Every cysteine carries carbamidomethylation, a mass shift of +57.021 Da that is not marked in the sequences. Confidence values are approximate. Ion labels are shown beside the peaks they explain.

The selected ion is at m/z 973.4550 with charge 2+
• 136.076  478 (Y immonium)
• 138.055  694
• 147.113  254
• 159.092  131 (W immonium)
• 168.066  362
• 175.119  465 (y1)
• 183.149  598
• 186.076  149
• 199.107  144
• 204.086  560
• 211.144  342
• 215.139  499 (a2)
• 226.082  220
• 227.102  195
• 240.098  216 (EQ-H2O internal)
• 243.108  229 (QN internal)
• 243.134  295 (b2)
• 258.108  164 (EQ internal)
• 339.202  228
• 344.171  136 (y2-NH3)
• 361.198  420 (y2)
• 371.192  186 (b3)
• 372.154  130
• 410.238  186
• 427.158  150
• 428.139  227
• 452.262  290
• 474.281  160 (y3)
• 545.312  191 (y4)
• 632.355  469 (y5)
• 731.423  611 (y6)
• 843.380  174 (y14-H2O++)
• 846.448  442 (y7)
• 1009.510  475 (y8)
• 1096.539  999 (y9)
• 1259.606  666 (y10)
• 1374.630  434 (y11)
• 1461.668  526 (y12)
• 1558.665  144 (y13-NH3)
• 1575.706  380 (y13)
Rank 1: IEQNSDYSYDVSAIWR (prob. 99%)
PTMs: none | Calculated mass: 1944.8854 Da | Mass error: +5.2 ppm | Share of listed intensity explained: 65% | Backbone bonds with an ion: 14 of 15 | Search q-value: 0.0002 | From protein: FErroChelatase-Like (fecl-1, G5EBW5) | Location: 190-205 | Stretches of unproven order: I1-E2

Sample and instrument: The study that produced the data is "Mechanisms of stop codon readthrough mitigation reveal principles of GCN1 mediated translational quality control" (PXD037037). Organisms in this study: Caenorhabditis elegans and Homo sapiens. Digested with trypsin. Run on Q Exactive HF, fragmented with HCD.